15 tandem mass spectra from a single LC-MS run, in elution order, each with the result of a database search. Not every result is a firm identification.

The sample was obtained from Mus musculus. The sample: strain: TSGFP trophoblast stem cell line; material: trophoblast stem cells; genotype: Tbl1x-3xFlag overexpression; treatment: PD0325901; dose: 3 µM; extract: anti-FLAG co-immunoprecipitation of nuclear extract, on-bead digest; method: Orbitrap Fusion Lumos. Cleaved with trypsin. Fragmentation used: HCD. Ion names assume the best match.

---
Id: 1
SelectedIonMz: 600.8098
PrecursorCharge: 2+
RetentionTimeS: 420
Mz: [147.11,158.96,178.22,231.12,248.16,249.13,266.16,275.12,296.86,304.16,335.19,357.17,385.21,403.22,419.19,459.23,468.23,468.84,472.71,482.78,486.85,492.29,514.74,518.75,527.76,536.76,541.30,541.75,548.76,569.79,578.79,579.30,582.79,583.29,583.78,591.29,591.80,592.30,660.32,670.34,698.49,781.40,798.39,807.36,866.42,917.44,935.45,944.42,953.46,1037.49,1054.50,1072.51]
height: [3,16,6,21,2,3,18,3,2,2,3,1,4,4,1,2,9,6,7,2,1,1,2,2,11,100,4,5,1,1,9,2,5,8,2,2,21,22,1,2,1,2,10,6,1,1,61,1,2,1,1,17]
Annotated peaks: nothing assigned
Candidates: no confident match
Precursor neutral mass: 1199.605 Da

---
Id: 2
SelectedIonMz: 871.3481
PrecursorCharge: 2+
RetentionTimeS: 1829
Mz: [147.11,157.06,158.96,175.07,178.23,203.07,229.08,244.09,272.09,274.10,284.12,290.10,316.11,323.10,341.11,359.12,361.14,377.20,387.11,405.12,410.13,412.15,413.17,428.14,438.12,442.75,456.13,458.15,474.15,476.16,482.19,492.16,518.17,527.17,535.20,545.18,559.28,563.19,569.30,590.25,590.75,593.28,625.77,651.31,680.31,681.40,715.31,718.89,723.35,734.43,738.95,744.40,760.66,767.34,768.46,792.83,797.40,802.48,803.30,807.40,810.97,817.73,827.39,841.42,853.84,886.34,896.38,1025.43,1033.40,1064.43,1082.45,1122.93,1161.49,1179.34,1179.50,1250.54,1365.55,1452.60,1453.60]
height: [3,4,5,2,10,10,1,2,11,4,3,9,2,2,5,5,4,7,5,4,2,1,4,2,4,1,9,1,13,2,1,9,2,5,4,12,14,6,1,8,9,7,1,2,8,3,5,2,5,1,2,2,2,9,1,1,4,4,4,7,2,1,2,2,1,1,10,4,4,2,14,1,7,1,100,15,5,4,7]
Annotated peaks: 1179.50 y11, 1250.54 y12, 1082.45 y10, 474.15 b5-H2O, 545.18 b6-H2O, 272.09 b3-H2O, 203.07 b2, 896.38 y8, 290.10 b3, 767.34 y7, 590.75 y11^2+ M+1, 492.16 b5, 680.31 y6, 590.25 y11^2+, 377.20 y3, 1161.49 y11-H2O, 593.28 y5, 563.19 b6, 359.12 b4-H2O, 274.10 internal-SDA, 535.20 a6, 1025.43 y9, 1452.60 y14, 405.12 internal-N(deam)SSD, 413.17 internal-PGEE, 361.14 internal-SSDA, 284.12 internal-DAP, 147.11 y1, 316.11 internal-GEE, 1064.43 y10-H2O, 175.07 a2, 625.77 y12^2+
Candidates:
- SN(deam)SSDAPGEESSSETEK	high
Precursor error: +0.4 ppm | Explained intensity: 67% | Bond coverage: 12 of 16 | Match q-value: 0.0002 | Source protein: Nucleolar RNA helicase 2 (Ddx21, Q9JIK5) | Precursor neutral mass: 1740.682 Da

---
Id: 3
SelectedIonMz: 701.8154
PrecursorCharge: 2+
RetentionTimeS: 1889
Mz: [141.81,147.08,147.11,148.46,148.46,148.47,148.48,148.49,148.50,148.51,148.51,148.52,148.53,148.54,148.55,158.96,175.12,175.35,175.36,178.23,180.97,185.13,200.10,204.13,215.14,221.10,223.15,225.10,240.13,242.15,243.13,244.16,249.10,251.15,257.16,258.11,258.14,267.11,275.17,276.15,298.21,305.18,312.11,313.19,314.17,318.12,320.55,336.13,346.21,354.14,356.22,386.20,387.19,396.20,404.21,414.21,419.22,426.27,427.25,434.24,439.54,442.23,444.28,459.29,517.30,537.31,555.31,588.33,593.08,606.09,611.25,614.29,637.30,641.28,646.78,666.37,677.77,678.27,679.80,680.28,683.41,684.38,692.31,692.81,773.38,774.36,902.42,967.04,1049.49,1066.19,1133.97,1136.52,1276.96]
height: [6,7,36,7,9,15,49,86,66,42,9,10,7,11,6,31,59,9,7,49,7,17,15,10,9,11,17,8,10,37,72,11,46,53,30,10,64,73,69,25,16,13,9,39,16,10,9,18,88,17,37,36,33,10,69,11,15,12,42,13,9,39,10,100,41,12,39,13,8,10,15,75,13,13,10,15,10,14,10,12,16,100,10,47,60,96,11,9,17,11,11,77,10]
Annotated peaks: 774.36 y7, 1136.52 y10, 267.11 b2, 692.81 p-H2O^2+, 249.10 b2-H2O, 147.11 y1, 336.13 b3-H2O, 354.14 b3, 1049.49 y9, 419.22 y4, 611.25 b5-H2O, 637.30 y11^2+, 305.18 y3, 902.42 y8, 204.13 y2
Candidates:
- EHSFQPEQ(deam)NTGK	medium
- EHSFQ(deam)PEQNTGK	very low
Positional isomers that this scan does not fully resolve.
Source protein: WD repeat-containing protein 18 (Wdr18, Q4VBE8) | Precursor neutral mass: 1401.616 Da

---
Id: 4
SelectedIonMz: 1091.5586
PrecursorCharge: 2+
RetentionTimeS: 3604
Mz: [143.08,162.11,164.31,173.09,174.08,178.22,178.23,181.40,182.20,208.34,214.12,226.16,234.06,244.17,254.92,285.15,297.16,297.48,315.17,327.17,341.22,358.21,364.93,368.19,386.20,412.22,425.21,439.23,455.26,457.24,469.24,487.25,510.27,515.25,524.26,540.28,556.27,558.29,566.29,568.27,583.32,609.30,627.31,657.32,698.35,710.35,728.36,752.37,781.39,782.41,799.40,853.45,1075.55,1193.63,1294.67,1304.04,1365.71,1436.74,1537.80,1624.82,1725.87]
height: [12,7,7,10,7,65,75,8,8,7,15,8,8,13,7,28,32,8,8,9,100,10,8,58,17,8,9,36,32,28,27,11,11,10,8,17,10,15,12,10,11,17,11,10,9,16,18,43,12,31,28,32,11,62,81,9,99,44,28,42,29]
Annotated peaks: 341.22 y3, 1365.71 y14, 1294.67 y13, 1193.63 y12, 368.19 b5-H2O, 1436.74 y15, 1624.82 y17, 439.23 b6-H2O, 853.45 y8, 455.26 y4, 782.41 y7, 1725.87 y18, 457.24 b6, 799.40 b10-H2O, 285.15 b4, 1537.80 y16, 728.36 b9-H2O, 386.20 b5, 540.28 b7-H2O, 558.29 b7, 214.12 b3, 244.17 y2, 143.08 b2, 566.29 y5-NH3, 583.32 y5, 1075.55 y11-NH3, 510.27 internal-PAAAAQ, 627.31 b8-H2O, 173.09 internal-AT, 358.21 a5, 315.17 internal-AAAT, 226.16 y2-H2O
Candidates:
- AAAATATSTAATTPAAAAQQNPPK	high
Precursor error: +0.0 ppm | Explained intensity: 67% | Bond coverage: 17 of 23 | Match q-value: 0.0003 | Source protein: F-box-like/WD repeat-containing protein TBL1X (Tbl1x, Q9QXE7) | Precursor neutral mass: 2181.103 Da

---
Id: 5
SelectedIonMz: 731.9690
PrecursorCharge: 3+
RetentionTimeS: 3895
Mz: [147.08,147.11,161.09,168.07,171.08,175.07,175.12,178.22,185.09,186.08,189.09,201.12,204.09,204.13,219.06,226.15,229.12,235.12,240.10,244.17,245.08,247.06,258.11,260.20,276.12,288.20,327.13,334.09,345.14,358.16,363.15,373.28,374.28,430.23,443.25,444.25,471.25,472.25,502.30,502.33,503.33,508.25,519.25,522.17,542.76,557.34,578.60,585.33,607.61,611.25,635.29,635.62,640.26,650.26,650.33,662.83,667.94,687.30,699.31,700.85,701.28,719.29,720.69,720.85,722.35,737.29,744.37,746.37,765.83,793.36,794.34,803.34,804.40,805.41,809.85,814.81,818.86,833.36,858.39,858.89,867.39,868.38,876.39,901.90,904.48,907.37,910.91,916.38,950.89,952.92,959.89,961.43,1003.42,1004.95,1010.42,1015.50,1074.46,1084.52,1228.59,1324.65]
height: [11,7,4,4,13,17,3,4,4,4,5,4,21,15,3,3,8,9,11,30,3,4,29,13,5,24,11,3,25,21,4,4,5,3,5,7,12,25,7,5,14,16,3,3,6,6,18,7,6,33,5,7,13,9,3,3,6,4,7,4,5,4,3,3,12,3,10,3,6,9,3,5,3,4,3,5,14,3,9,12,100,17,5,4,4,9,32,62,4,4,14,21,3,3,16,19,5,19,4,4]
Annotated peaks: 867.39 y15-H3PO4^2+, 916.38 y15^2+, 910.91 y16-H3PO4^2+, 258.11 b3-H2O, 345.14 b4-H2O, 961.43 y17-H3PO4^2+, 1015.50 y8, 1084.52 y9-H3PO4, 175.07 b2, 1010.42 y17^2+, 508.25 y8^2+, 204.13 y2, 959.89 y16^2+, 818.86 y14-H3PO4^2+, 171.08 internal-ST-H2O, 640.26 y16^3+, 147.08 a2, 744.37 y13-H3PO4^2+, 650.26 internal-PC(mmts)STSK, 907.37 y15-H2O^2+, 793.36 y13^2+, 147.11 y1, 699.31 y11^2+, 542.76 y9-H3PO4^2+, 189.09 internal-ST, 276.12 b3, 700.85 y12-H3PO4^2+, 161.09 internal-ST-CO, 247.06 internal-PC(mmts), 363.15 b4, 950.89 y16-H2O^2+, 185.09 internal-SP, 219.06 internal-PC(mmts)-CO, 650.33 y11-H3PO4^2+, 334.09 internal-SPC(mmts), 519.25 y4, 804.40 y6, 1004.95 y18-H3PO4^2+, 522.17 internal-PC(mmts)STS
Candidates:
- SSTSPC(mmts)STSKS(ph)PNREWEGK	high
Precursor error: -0.7 ppm | Explained intensity: 53% | Bond coverage: 10 of 18 | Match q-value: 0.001 | Source protein: Nuclear receptor co-repressor 1 (Ncor1, Q3UV08) | Precursor neutral mass: 2192.885 Da

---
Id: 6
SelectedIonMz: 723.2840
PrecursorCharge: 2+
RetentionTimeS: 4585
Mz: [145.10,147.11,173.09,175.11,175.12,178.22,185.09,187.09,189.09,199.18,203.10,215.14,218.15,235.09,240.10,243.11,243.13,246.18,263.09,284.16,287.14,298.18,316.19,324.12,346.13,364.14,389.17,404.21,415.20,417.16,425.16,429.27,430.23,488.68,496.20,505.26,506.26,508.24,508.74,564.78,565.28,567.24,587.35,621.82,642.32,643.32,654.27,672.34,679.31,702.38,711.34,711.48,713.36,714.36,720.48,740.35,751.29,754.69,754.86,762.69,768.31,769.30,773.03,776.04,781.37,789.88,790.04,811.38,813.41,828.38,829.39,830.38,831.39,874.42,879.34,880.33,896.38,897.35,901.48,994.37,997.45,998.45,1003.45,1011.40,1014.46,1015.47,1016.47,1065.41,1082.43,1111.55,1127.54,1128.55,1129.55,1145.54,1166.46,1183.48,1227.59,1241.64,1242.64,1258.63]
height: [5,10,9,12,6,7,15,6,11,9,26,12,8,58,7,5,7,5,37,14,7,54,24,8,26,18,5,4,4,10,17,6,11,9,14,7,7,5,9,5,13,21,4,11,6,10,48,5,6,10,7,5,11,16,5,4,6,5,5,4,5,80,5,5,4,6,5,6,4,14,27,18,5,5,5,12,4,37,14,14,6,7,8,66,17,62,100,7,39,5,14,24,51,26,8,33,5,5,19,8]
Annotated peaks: 769.30 y7, 1011.40 y9, 235.09 a2, 654.27 y6, 1082.43 y10, 263.09 b2, 897.35 y8, 1183.48 y11, 346.13 b3-H2O, 567.24 y5, 364.14 b3, 425.16 y3, 994.37 y9-NH3, 496.20 y4, 880.33 y8-NH3, 417.16 b4-H2O, 1166.46 y11-NH3, 324.12 y2, 1065.41 y10-NH3, 287.14 internal-TAN, 175.12 y1, 751.29 y7-H2O, 879.34 b8, 415.20 internal-TANQ
Candidates:
- C(mmts)LTANQN(deam)SAATC(mmts)R	fairly high
Precursor error: -2.3 ppm | Explained intensity: 39% | Bond coverage: 11 of 12 | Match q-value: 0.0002 | Source protein: Probable helicase senataxin (Setx, A2AKX3) | Precursor neutral mass: 1444.553 Da

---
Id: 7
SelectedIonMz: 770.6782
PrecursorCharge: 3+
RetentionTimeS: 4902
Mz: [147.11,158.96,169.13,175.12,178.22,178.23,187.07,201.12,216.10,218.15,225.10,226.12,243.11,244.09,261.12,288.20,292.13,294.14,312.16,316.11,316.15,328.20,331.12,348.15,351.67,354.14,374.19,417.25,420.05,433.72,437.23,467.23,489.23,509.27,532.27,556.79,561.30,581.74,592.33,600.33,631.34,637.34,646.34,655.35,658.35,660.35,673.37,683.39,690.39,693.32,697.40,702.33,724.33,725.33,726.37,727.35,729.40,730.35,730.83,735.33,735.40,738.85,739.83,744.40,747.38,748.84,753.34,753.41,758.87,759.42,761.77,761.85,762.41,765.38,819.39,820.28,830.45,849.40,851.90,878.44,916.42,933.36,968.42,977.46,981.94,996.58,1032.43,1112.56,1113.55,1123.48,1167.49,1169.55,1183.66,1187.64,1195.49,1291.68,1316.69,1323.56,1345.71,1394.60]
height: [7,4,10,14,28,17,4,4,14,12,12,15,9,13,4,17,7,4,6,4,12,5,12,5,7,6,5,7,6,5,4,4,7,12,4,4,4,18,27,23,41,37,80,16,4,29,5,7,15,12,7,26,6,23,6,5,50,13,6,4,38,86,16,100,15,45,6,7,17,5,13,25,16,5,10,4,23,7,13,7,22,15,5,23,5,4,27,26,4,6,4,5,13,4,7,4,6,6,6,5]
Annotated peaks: 702.33 b7, 977.46 b9, 916.42 b17^2+, 758.87 b14^2+, 244.09 y2-NH3, 851.90 b16^2+, 693.32 b13-H2O^2+, 316.15 b6^2+, 225.10 b2, 331.12 y3-NH3, 243.11 y2-H2O, 351.67 b7^2+, 489.23 b9^2+, 849.40 b8, 981.94 b18^2+, 348.15 y3, 261.12 y2
Candidates:
- HSTPHAAFQPNSQIGEEMSQN	fairly high
Precursor error: -0.1 ppm | Explained intensity: 14% | Bond coverage: 10 of 20 | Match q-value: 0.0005 | Source protein: Apoptotic chromatin condensation inducer in the nucleus (Acin1, Q9JIX8) | Precursor neutral mass: 2309.013 Da

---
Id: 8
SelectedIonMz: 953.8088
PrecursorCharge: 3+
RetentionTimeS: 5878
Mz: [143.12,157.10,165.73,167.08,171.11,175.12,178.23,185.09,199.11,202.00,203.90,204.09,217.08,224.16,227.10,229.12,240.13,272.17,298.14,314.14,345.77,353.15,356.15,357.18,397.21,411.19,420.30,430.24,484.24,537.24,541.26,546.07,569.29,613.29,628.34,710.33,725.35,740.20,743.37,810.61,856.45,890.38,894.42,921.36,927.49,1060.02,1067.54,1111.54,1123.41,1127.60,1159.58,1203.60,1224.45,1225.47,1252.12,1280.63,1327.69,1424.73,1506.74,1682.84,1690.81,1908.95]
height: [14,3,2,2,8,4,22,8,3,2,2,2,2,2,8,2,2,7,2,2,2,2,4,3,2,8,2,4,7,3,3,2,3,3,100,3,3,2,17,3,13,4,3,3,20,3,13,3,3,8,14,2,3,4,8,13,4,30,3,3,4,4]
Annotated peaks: 628.34 y6, 1424.73 y14, 927.49 y9, 743.37 y7, 143.12 a2, 1159.58 y22^2+, 1067.54 y20^2+, 856.45 y8, 227.10 internal-PE, 411.19 internal-PSPE, 171.11 b2, 1127.60 y11, 185.09 internal-PS, 484.24 internal-PEEK, 175.12 y1, 1327.69 y13, 430.24 y4, 356.15 internal-EPE, 710.33 internal-PEPEEK, 541.26 b6, 357.18 b4, 199.11 internal-PT, 569.29 internal-PAESLA, 725.35 b8, 157.10 internal-PS-CO, 314.14 internal-SPE, 397.21 internal-AIDP, 217.08 internal-ES, 298.14 internal-PAE, 167.08 internal-PS-H2O, 229.12 internal-VE
Candidates:
- AVEGPSPSPEPEEKPAESLAIDPTPGTR picked at isotope +1	fairly high
Explained intensity: 72% | Bond coverage: 13 of 27 | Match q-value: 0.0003 | Source protein: Ras-responsive element-binding protein 1 (Rreb1, Q3UH06) | Precursor neutral mass: 2858.405 Da (M+1 peak)

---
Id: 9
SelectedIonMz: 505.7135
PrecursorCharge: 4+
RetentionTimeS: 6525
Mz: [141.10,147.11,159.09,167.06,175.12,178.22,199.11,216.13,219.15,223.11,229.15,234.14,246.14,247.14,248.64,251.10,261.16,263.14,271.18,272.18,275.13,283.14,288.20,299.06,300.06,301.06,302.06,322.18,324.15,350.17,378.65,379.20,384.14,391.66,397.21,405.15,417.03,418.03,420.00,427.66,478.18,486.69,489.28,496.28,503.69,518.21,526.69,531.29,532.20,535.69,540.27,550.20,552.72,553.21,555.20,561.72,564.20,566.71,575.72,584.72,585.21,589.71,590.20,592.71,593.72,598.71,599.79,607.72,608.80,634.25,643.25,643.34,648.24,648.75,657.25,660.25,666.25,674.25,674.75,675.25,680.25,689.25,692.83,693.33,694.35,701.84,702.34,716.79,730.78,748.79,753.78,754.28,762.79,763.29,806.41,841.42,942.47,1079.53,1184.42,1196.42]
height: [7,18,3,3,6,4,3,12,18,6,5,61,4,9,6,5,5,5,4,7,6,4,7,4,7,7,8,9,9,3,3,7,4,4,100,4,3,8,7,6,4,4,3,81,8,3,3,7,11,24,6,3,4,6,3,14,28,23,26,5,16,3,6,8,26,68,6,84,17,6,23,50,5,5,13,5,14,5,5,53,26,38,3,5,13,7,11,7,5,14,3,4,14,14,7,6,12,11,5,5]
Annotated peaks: 397.21 y3, 496.28 y4, 234.14 y2, 643.34 y5, 147.11 y1, 216.13 y2-H2O, 322.18 y5^2+, 806.41 y6, 379.20 y3-H2O, 248.64 y4^2+, 1196.42 b11-H2O, 199.11 y3^2+, 350.17 internal-VYS
Candidates:
- NTQPIM(ox)DTDGSYFVYSK, carrying a calcium ion in place of two protons (+37.947 Da) at an undetermined site	low
Precursor neutral mass: 2018.825 Da

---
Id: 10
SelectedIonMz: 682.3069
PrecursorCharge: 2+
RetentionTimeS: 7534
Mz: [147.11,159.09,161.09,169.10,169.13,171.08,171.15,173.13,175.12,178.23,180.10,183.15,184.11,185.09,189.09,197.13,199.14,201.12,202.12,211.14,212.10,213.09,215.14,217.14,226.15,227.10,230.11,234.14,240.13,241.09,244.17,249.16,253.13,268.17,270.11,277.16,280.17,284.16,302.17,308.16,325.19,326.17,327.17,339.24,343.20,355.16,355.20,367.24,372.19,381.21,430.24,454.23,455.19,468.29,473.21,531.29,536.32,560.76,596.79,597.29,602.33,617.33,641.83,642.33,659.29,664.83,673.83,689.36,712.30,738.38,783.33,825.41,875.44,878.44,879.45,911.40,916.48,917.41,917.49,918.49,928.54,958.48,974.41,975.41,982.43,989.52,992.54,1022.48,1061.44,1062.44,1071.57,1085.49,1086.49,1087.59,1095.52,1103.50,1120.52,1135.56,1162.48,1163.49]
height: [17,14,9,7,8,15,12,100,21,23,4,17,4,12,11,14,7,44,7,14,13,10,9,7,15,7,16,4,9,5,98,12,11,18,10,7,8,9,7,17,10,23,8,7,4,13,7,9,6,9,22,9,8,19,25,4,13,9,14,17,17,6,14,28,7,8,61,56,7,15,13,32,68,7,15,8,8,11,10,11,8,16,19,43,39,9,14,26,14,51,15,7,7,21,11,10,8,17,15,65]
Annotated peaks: 173.13 a2, 1163.49 y10 M+1, 1062.44 y9 M+1, 201.12 b2, 975.41 y8 M+1, 825.41 y7, 175.12 y1, 974.41 y8, 1162.48 y10, 738.38 y6, 1061.44 y9, 536.32 y4, 284.16 b3-H2O, 302.17 b3
Candidates:
- SLTSC(mmts)SSDFTLR picked at isotope +1	fairly high
Explained intensity: 26% | Bond coverage: 7 of 11 | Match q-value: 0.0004 | Source protein: LIM domain only 7 (Lmo7, A0AAQ4VMW3) | Precursor neutral mass: 1362.599 Da (M+1 peak)

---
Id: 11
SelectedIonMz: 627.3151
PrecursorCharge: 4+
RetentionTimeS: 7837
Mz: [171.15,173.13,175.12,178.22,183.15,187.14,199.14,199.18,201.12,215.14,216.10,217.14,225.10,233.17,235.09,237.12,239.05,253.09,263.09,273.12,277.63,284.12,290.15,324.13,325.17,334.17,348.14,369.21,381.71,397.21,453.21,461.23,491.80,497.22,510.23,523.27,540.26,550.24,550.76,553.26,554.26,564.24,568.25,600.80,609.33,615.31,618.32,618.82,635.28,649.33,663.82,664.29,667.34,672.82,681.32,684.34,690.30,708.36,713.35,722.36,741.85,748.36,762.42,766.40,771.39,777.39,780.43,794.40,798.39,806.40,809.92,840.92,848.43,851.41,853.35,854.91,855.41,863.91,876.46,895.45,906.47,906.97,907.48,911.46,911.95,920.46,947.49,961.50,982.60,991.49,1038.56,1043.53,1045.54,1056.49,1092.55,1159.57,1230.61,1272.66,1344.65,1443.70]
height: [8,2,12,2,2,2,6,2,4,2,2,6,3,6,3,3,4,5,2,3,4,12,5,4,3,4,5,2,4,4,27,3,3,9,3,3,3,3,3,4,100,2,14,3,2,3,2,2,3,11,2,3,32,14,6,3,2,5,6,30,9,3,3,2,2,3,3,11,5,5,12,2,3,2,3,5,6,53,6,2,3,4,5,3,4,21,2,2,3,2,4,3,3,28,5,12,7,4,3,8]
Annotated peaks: 554.26 y4, 863.91 b16^2+, 667.34 y5, 722.36 b13^2+, 453.21 y3, 920.46 b17^2+, 672.82 b12^2+, 568.25 b5, 284.12 internal-PAD, 175.12 y1, 649.33 y5-H2O, 497.22 b4, 1443.70 b13, 855.41 b16-H2O^2+ M+1, 217.14 a2, 713.35 b13-H2O^2+, 854.91 b16-H2O^2+, 1092.55 b10, 253.09 internal-N(deam)H, 290.15 y2, 806.40 b15^2+, 911.95 b17-H2O^2+ M+1, 381.71 y6-H2O^2+, 277.63 y4^2+, 397.21 internal-PADL, 324.13 internal-N(deam)HA, 334.17 y5^2+, 780.43 y6, 325.17 y5-H2O^2+, 911.46 b17-H2O^2+, 550.24 b5-H2O, 762.42 y6-H2O, 1045.54 y9-H2O, 615.31 b11^2+, 540.26 a5, 225.10 internal-N(deam)H-CO, 273.12 y2-NH3, 523.27 y9-H2O^2+, 851.41 b8, 187.14 internal-LT-CO, 895.45 y7, 215.14 internal-LT, 663.82 b12-H2O^2+
Candidates:
- MLN(deam)HAPSVQIHDVPADLLTYDR	fairly high
Precursor error: -0.4 ppm | Explained intensity: 64% | Bond coverage: 14 of 21 | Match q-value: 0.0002 | Source protein: Histone deacetylase 3 (Hdac3, O88895) | Precursor neutral mass: 2505.231 Da

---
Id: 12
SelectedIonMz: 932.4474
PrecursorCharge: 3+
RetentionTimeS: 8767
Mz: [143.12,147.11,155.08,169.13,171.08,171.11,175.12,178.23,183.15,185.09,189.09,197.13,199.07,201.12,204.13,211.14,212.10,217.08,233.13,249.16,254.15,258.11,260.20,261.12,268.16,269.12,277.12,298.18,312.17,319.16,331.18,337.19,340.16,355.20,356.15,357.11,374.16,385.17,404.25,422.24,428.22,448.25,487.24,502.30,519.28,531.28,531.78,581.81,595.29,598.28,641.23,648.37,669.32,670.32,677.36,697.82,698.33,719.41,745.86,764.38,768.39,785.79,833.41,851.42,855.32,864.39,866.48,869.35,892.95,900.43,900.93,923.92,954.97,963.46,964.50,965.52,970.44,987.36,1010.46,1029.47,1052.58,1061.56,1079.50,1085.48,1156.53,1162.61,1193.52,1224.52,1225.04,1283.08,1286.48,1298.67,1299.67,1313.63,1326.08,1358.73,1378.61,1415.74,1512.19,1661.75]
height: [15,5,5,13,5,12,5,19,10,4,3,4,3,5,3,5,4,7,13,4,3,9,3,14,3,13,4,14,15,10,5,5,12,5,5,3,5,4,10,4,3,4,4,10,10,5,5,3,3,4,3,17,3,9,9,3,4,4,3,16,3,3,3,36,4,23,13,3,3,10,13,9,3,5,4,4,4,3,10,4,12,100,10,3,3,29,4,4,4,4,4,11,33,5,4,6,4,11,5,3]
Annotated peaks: 1061.56 y11, 851.42 y9, 1162.61 y12, 764.38 y8, 298.18 internal-PVT, 1415.74 y15, 677.36 y7, 670.32 b7-H2O M+1, 1358.73 y14, 175.12 y1, 531.78 y11^2+ M+1, 531.28 y11^2+, 355.20 internal-GPVT, 964.50 y10, 448.25 y4, 598.28 b6-H2O, 768.39 b8-H2O, 833.41 y9-H2O, 254.15 internal-GPV, 669.32 b7-H2O, 581.81 y12^2+
Candidates:
- ETSQGLAVTDC(mmts)VEGPVTPLSSGTATATR picked at isotope +1	fairly high
Explained intensity: 33% | Bond coverage: 10 of 27 | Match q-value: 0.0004 | Source protein: Cell division cycle-associated protein 2 (Cdca2, Q14B71) | Precursor neutral mass: 2794.320 Da (M+1 peak)

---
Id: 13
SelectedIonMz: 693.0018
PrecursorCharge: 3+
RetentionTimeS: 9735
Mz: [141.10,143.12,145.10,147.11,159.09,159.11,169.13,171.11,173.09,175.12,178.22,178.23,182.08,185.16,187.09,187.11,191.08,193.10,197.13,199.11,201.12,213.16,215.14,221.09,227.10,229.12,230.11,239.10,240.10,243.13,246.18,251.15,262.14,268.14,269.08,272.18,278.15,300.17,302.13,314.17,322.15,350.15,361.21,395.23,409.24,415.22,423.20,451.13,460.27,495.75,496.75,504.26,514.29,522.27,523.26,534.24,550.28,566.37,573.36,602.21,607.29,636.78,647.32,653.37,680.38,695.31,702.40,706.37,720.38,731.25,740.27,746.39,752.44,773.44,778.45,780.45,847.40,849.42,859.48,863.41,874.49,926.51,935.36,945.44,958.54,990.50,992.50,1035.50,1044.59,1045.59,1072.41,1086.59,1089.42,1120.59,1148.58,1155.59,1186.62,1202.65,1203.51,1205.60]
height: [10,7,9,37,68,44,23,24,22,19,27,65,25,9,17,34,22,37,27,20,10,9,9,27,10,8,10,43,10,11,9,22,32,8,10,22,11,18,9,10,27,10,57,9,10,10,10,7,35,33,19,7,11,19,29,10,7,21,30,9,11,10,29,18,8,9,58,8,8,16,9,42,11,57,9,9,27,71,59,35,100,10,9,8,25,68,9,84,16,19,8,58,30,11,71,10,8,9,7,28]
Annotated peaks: 874.49 y8, 159.09 imm W, 702.40 y6, 361.21 y3, 773.44 y7, 147.11 y1, 460.27 y4, 262.14 y2, 1089.42 b8, 573.36 y5, 322.15 a2, 1045.59 y10 M+1, 1044.59 y10, 514.29 y10-NH3^2+, 607.29 b4, 350.15 b2, 314.17 internal-AEL, 415.22 internal-LTAE, 302.13 internal-TAE
Candidates:
- YWKEEC(mmts)FGLTAELVVDK picked at isotope +1	high
Explained intensity: 27% | Bond coverage: 12 of 16 | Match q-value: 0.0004 | Source protein: Pre-mRNA-splicing factor 38A (Prpf38a, Q4FK66) | Precursor neutral mass: 2075.984 Da (M+1 peak)

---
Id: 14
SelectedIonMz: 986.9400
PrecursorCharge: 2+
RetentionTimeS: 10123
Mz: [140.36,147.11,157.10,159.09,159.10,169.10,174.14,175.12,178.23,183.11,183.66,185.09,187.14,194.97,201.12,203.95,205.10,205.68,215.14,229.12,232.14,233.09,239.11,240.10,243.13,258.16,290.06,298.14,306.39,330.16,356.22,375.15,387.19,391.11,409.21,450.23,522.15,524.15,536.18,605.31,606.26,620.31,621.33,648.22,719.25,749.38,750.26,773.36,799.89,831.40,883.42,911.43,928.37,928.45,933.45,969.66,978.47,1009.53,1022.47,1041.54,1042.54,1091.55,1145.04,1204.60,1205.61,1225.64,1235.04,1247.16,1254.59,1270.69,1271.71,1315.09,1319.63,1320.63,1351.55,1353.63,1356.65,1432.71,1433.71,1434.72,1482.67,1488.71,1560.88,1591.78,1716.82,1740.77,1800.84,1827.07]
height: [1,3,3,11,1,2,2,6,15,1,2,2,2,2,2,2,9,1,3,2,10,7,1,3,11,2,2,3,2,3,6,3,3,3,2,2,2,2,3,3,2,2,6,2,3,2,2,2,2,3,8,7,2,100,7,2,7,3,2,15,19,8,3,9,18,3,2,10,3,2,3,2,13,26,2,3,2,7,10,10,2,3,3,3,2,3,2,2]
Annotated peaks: 928.45 y8, 1320.63 y11 M+1, 1042.54 y9 M+1, 1205.61 y10 M+1, 1041.54 y9, 1319.63 y11, 232.14 y2, 1434.72 y12 M+2, 1433.71 y12 M+1, 1204.60 y10, 205.10 a2, 1432.71 y12, 233.09 b2, 911.43 y8-NH3, 175.12 y1, 605.31 y5, 387.19 internal-GTLD, 831.40 y7, 330.16 internal-TLD, 750.26 b7-H2O, 522.15 b5-H2O
Candidates:
- TMC(mmts)GTLDYLPPEMIEGR picked at isotope +1	high
Explained intensity: 56% | Bond coverage: 10 of 16 | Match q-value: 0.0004 | Precursor neutral mass: 1971.865 Da (M+1 peak)

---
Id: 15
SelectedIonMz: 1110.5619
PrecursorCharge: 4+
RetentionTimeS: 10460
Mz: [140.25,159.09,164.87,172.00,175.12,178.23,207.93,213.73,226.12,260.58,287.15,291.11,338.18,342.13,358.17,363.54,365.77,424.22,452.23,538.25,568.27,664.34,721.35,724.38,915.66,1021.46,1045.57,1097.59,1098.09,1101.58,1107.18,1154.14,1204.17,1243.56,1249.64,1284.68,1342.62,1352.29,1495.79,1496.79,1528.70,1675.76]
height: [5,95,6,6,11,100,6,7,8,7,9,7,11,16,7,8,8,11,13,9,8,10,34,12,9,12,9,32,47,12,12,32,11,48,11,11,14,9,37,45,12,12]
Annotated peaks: 159.09 imm W, 1243.56 y10, 1098.09 b19^2+, 721.35 b6-NH3, 1342.62 y11, 452.23 y3, 1528.70 y12, 1675.76 y13, 1204.17 b21^2+, 175.12 y1, 338.18 y2, 358.17 internal-TQQ
Candidates:
- KTQ(deam)LEHILLRPDTYIGSVELVTQQM(ox)WVYDEDVGINYR	low
- KTQLEHILLRPDTYIGSVELVTQ(deam)QM(ox)WVYDEDVGINYR	very low
- KTQLEHILLRPDTYIGSVELVTQQ(deam)M(ox)WVYDEDVGINYR	very low
- KTQLEHILLRPDTYIGSVELVTQQM(ox)WVYDEDVGINYR picked at isotope +1	very low
A deamidated peptide is hard to tell from a heavier isotope of the unmodified one.
Source protein: DNA topoisomerase 2-alpha (Top2a, Q01320) | Precursor neutral mass: 4438.218 Da